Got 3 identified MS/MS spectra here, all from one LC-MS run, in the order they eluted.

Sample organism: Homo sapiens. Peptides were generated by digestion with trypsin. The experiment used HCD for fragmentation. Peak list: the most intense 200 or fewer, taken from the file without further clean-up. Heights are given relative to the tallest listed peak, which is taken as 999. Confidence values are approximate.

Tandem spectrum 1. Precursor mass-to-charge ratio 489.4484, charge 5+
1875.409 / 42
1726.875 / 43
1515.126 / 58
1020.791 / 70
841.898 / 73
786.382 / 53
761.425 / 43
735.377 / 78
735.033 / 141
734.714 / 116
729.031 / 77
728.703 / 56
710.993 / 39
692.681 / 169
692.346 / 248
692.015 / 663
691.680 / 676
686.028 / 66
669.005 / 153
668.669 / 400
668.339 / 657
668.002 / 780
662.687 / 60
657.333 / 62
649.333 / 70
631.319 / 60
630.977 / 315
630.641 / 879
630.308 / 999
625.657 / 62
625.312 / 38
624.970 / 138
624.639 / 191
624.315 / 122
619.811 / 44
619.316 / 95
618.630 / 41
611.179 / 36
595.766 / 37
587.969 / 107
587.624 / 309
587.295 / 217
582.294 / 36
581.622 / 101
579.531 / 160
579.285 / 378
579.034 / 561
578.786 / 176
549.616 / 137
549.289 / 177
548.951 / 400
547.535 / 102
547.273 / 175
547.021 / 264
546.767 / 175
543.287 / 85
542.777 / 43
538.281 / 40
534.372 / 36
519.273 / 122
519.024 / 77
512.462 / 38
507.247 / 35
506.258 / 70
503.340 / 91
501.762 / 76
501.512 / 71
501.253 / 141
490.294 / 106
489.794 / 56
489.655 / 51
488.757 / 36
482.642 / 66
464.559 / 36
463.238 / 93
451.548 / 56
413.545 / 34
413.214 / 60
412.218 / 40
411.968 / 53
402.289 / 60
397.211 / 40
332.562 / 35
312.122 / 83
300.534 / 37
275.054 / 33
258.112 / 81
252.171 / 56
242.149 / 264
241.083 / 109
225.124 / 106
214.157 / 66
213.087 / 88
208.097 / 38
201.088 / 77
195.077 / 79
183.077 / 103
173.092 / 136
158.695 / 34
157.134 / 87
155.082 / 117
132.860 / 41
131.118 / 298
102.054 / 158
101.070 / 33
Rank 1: LQEALEDERQARQDEETVRK
Match confidence: very strong
Could also be: nothing close
Mass error: -1.7 ppm | Protein match: Switch-associated protein 70 (SWAP70, Q9UH65) | Measured neutral mass: 2442.206 Da
Explained peaks:
402.289 → y3
503.340 → y4
252.171 → y4(2+)
761.425 → y6
548.951 → y13(3+)
587.295 → y14(3+)
630.308 → y15(3+)
668.002 → y16(3+)
691.680 → y17(3+)
242.149 → b2
542.777 → b9(2+)
841.898 → b14(2+)
225.124 → b2-NH3
538.281 → b5-NH3
214.157 → a2
101.070 → imm Q
102.054 → imm E
549.289 → y13(3+) isotope
587.624 → y14(3+) isotope
630.641 → y15(3+) isotope
630.977 → y15(3+) 2nd isotope
668.339 → y16(3+) isotope
668.669 → y16(3+) 2nd isotope
669.005 → y16(3+) 3rd isotope
692.015 → y17(3+) isotope
692.346 → y17(3+) 2nd isotope
692.681 → y17(3+) 3rd isotope

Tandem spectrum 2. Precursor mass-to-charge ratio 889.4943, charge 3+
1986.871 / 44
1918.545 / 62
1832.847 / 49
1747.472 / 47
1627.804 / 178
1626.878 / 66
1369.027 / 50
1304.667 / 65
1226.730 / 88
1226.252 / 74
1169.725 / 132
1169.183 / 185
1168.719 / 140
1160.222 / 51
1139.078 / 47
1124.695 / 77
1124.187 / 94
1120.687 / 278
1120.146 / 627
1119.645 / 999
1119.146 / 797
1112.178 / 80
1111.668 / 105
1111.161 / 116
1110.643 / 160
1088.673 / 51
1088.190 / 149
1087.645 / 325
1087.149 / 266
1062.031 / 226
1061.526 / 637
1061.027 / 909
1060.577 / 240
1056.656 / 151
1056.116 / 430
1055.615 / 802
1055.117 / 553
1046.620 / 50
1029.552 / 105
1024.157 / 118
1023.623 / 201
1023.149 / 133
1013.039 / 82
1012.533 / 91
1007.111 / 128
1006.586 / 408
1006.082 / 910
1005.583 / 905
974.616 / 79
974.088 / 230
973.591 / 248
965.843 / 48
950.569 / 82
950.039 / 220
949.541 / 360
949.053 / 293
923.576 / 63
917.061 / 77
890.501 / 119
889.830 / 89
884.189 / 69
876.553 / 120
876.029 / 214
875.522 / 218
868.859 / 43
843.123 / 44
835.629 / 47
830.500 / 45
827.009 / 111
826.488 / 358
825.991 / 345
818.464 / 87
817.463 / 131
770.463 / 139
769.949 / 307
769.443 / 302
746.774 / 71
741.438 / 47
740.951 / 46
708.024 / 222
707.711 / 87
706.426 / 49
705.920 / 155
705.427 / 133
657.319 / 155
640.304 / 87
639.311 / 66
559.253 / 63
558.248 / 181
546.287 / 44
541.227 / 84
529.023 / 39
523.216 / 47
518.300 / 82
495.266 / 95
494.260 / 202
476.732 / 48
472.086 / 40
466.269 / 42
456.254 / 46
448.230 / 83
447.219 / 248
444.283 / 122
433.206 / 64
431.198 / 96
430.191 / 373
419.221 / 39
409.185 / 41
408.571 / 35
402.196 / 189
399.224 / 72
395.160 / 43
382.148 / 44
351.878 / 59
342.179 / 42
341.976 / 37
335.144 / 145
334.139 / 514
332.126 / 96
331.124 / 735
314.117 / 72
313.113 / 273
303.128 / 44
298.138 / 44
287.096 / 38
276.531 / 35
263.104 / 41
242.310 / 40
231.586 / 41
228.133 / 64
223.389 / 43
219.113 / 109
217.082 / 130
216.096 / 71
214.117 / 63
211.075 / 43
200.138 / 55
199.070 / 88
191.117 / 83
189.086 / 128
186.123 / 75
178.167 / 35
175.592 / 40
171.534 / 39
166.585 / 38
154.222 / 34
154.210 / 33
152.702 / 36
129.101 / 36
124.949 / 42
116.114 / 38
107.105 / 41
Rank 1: DTNVQVLM(ox)VLGAGRGPLVNASLRAAK
Match confidence: strong
Could also be: nothing close
Mass error: -3.3 ppm | Protein match: Protein arginine N-methyltransferase 5 (PRMT5, O14744) | Measured neutral mass: 2665.461 Da
Explained peaks:
769.443 → y16(2+)
825.991 → y17(2+)
875.522 → y18(2+)
1005.583 → y20(2+)
1055.117 → y21(2+)
1119.146 → y22(2+)
217.082 → b2
331.124 → b3
430.191 → b4
558.248 → b5
657.319 → b6
129.101 → y1-H2O
200.138 → y2-H2O
973.591 → y20-CH4SO(2+)
1087.149 → y22-CH4SO(2+)
1110.643 → y22-NH3(2+)
199.070 → b2-H2O
313.113 → b3-H2O
541.227 → b5-NH3
639.311 → b6-H2O
189.086 → a2
303.128 → a3
402.196 → a4
342.179 → int(NVQ)
314.117 → b3-H2O isotope
332.126 → b3 isotope
431.198 → b4 isotope
559.253 → b5 isotope
769.949 → y16(2+) isotope
826.488 → y17(2+) isotope
876.029 → y18(2+) isotope
974.088 → y20-CH4SO(2+) isotope
1006.082 → y20(2+) isotope
1006.586 → y20(2+) 2nd isotope
1055.615 → y21(2+) isotope
1056.116 → y21(2+) 2nd isotope
1087.645 → y22-CH4SO(2+) isotope
1119.645 → y22(2+) isotope
1120.146 → y22(2+) 2nd isotope

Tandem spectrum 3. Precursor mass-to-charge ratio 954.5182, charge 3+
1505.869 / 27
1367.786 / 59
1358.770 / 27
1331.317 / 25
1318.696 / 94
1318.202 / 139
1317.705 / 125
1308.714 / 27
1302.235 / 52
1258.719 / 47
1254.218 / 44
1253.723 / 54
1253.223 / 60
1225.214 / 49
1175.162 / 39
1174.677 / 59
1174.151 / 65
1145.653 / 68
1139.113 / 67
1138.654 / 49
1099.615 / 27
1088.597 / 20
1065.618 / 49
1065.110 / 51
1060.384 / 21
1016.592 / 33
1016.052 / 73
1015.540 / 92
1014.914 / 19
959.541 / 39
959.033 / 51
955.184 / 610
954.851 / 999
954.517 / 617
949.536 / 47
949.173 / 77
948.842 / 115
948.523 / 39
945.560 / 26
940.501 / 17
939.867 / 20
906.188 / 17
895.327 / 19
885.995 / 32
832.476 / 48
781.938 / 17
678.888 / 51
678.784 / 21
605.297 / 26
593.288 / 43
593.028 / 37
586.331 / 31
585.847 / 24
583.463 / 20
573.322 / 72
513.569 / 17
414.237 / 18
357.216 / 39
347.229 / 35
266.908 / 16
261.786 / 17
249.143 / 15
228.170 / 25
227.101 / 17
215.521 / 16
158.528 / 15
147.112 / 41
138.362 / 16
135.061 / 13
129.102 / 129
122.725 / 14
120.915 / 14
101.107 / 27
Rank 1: KVEGTAFVIFGIQDGEQRISLPESLK
Match confidence: strong
Could also be: nothing close
Mass error: -0.2 ppm | Protein match: Complement C3 (C3, P01024) | Measured neutral mass: 2860.533 Da
Explained peaks:
147.112 → y1
347.229 → y3
573.322 → y5
585.847 → y10(2+)
678.888 → y12(2+)
1015.540 → y18(2+)
1174.151 → y21(2+)
1317.705 → y24(2+)
228.170 → b2
357.216 → b3
414.237 → b4
586.331 → b6
832.476 → b8
945.560 → b9
1088.597 → b20(2+)
129.102 → y1-H2O
1308.714 → y24-H2O(2+)
249.143 → b5-H2O(2+)
101.107 → a1
948.523 → precursor-H2O(3+)
948.842 → precursor-NH3(3+)
954.517 → precursor(3+)
949.173 → precursor-NH3(3+) isotope
954.851 → precursor(3+) isotope
955.184 → precursor(3+) 2nd isotope
1318.202 → y24(2+) isotope
1318.696 → y24(2+) 2nd isotope